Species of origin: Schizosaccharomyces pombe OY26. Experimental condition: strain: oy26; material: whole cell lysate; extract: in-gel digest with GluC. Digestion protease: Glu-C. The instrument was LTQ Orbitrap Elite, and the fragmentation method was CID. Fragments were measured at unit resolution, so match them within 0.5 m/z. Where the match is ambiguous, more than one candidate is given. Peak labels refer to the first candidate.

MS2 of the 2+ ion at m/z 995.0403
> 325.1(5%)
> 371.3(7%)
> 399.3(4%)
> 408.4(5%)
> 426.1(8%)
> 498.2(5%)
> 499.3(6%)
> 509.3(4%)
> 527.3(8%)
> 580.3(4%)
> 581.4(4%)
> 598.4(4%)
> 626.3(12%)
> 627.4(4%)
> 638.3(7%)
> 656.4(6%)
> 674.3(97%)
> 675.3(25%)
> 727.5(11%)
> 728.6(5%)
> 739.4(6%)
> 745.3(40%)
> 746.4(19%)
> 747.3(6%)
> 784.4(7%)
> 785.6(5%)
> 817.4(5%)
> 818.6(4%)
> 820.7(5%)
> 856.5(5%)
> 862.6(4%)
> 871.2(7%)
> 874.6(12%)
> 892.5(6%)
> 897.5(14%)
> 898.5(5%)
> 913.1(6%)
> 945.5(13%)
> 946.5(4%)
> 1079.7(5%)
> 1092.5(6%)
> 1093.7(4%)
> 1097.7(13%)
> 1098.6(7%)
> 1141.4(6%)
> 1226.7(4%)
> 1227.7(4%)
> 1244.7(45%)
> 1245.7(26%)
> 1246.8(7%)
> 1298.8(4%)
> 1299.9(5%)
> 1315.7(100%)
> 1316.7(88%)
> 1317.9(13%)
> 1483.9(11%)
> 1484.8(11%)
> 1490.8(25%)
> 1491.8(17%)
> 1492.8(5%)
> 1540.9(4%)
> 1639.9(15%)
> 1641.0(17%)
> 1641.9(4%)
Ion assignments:
m/z 674.3: y7
m/z 745.3: y8
m/z 892.5: y9
m/z 1092.5: y11
m/z 1490.8: y15
m/z 371.3: b4
m/z 499.3: b5
m/z 784.4: b8
m/z 897.5: b9
m/z 1097.7: b11
m/z 1244.7: b12
m/z 1315.7: b13
m/z 1483.9: b15
m/z 1540.9: b16
m/z 1639.9: b17
m/z 656.4: y7-H2O
m/z 1079.7: b11-H2O
m/z 1226.7: b12-H2O
m/z 1298.8: b13-NH3
m/z 675.3: y7 iso1
m/z 746.4: y8 iso1
m/z 785.6: b8 iso1
m/z 898.5: b9 iso1
m/z 1098.6: b11 iso1
m/z 1245.7: b12 iso1
m/z 1316.7: b13 iso1
m/z 1484.8: b15 iso1
m/z 1491.8: y15 iso1
m/z 1641.0: b17 iso1
Best candidate: TGVIKPGMIVTFAPAGVTTE 99%
Modified residues: none | Matched intensity: 75% | Bond coverage: 10 of 19 | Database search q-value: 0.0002 | Order not fixed by the main ion series: T1-I4, P6-M8, V10-T11, P14-A15, T18-E20